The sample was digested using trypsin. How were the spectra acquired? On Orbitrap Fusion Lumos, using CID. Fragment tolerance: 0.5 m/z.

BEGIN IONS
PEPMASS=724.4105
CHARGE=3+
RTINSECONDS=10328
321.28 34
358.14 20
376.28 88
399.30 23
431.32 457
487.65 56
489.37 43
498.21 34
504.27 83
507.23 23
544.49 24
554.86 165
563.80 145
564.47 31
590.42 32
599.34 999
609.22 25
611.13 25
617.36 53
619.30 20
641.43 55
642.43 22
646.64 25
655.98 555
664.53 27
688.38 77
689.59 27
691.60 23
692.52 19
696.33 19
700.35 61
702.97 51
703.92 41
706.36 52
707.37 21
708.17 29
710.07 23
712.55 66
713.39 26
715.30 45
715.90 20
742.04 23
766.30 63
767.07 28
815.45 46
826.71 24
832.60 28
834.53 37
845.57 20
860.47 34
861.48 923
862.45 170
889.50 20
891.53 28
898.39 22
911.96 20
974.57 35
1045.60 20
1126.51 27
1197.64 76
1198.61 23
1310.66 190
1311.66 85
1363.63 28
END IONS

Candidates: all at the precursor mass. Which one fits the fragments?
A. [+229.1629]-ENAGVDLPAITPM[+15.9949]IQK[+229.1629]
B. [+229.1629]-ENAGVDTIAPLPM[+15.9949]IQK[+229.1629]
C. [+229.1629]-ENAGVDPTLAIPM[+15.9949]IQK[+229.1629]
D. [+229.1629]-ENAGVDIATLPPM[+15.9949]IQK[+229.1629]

C ([+229.1629]-ENAGVDPTLAIPM[+15.9949]IQK[+229.1629]). Matches among the b and y ions: 9 for A, 12 for B, 15 for C and 9 for D.

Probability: 99%
Matched peaks: y1+ 376.28, y2+ 504.27, y3+ 617.36, y5+ 861.48, y5++ 431.32, y6+ 974.57, y7+ 1045.60, b5+ 700.35, b6+ 815.45, b8++ 507.23, b9+ 1126.51, b9++ 563.80, b10+ 1197.64, b11+ 1310.66, b11++ 655.98, b14++ 834.53, b8-H2O++ 498.21, b9-H2O++ 554.86, b10++ or y3-H2O+ 599.34, y5+ M+1 862.45, b10+ M+1 1198.61, b11+ M+1 1311.66